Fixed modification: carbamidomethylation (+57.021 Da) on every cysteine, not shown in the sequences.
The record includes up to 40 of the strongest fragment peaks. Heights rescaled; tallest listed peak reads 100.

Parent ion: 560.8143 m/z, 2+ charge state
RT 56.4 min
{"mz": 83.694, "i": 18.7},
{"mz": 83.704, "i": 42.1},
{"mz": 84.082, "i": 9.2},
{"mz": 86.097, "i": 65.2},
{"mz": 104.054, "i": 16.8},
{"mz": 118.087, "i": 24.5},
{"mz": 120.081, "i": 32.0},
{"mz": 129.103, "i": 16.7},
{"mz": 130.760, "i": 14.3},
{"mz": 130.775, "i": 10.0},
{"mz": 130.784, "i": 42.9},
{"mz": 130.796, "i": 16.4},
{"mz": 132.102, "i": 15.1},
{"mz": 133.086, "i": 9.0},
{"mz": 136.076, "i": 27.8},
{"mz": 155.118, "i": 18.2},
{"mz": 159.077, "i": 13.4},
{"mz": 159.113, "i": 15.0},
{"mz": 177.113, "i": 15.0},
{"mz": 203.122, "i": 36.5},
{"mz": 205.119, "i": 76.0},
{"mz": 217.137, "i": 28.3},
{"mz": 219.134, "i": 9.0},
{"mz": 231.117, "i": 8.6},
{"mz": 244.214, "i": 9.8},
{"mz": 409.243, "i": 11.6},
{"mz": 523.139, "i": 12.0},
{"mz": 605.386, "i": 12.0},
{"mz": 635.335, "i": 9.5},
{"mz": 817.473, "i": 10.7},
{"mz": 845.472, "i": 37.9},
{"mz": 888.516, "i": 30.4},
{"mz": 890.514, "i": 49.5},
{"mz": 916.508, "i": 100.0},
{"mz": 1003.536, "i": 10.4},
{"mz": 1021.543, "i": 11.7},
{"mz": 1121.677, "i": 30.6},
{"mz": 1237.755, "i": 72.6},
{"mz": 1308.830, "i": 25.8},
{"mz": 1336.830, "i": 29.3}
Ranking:
#1 VMFRTPLASV 99%
Mods: none; Elemental formula: C51H85N13O13S; Monoisotopic mass: 1119.6111 Da; Explained intensity: 51%; Cleavages seen: 6 of 9; Taxon: Homo sapiens; Measured neutral mass: 1119.614 Da; Residues the ladder does not order: F3-T5, P6-L7
Fragment annotation: 86.097 -> immonium L/I; 104.054 -> immonium M; 118.087 -> y1; 120.081 -> immonium F; 159.077 -> int(AS); 203.122 -> a2; 205.119 -> y2; 231.117 -> b2; 635.335 -> b5; 817.473 -> a7; 845.472 -> b7; 888.516 -> a8; 890.514 -> y8; 916.508 -> b8; 1003.536 -> b9; 1021.543 -> y9

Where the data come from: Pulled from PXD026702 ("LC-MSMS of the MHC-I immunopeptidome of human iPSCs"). organism=Homo sapiens. No protease was added before measurement. Run on Q Exactive HF.